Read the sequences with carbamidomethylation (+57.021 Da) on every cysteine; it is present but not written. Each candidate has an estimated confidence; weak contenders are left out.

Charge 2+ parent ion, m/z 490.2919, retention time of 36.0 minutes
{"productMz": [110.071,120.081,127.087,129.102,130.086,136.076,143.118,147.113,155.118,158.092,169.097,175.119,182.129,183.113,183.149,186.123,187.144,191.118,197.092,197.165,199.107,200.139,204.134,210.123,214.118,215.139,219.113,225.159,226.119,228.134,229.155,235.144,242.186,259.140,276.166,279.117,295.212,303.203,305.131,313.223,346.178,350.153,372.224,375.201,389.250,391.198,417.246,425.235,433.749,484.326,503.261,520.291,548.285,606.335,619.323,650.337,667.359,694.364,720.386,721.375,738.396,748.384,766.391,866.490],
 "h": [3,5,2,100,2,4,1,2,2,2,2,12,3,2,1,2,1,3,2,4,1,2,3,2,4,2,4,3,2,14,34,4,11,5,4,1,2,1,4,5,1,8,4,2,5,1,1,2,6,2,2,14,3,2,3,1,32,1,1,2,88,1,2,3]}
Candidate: LKAFMITR
Probability: 99%
Calculated mass: 978.5685 Da | Explained intensity: 51% | From protein: Alpha-N-acetylgalactosaminide alpha-2,6-sialyltransferase 5 (ST6GALNAC5, Q9BVH7) | Taxon: Homo sapiens | Residues whose order the peaks leave open: none
Peak labels:
m/z 120.081: immonium F
m/z 158.092: y1-NH3
m/z 175.119: y1
m/z 187.144: internal IT-CO
m/z 191.118: internal AF-CO
m/z 200.139: internal KA
m/z 215.139: internal IT
m/z 219.113: internal AF
m/z 225.159: b2-NH3
m/z 242.186: b2
m/z 259.140: y2-NH3
m/z 276.166: y2
m/z 279.117: internal FM
m/z 295.212: b3-H2O
m/z 313.223: b3
m/z 346.178: internal MIT
m/z 350.153: internal AFM
m/z 372.224: y3-NH3
m/z 389.250: y3
m/z 425.235: y7-NH3(2+)
m/z 433.749: y7(2+)
m/z 503.261: y4-NH3
m/z 520.291: y4
m/z 650.337: y5-NH3
m/z 667.359: y5
m/z 720.386: y6-H2O
m/z 721.375: y6-NH3
m/z 738.396: y6
m/z 866.490: y7

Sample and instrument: Sample origin: Homo sapiens. Cleavage enzyme: trypsin. The method of fragmentation was HCD.